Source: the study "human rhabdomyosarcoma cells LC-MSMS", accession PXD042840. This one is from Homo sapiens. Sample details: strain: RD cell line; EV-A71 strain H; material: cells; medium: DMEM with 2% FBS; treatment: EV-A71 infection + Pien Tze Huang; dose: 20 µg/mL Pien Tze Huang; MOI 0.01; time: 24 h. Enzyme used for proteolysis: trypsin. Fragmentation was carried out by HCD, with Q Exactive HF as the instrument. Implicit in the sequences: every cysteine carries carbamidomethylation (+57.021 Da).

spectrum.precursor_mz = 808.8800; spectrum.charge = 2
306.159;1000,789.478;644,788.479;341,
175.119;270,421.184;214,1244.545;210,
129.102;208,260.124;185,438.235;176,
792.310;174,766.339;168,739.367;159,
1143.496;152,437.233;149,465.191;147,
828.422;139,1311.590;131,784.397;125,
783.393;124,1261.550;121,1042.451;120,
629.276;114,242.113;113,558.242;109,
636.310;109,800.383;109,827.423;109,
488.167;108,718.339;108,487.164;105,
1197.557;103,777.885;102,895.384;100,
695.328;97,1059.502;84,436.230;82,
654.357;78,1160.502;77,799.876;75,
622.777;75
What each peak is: 175.119 -> y1, 242.113 -> b3-H2O, 260.124 -> b3, 306.159 -> y2, 421.184 -> y3, 558.242 -> y4, 622.777 -> y10++, 629.276 -> y5, 766.339 -> y6, 799.876 -> parent-H2O++, 800.383 -> parent-H2O++ M+1, 895.384 -> y7, 1042.451 -> y8, 1059.502 -> b10, 1143.496 -> y9, 1244.545 -> y10, 1311.590 -> b12
Candidate: TGTITTFEHAHN(+0.98)MR
P(correct): 99%
Mods: deamidation on N12
Molecular formula: C68H105N21O23S
Theoretical neutral mass: 1615.7413 Da
Error: +2.6 ppm
Intensity explained: 47%
From protein: Elongation factor 2 (EEF2, P13639)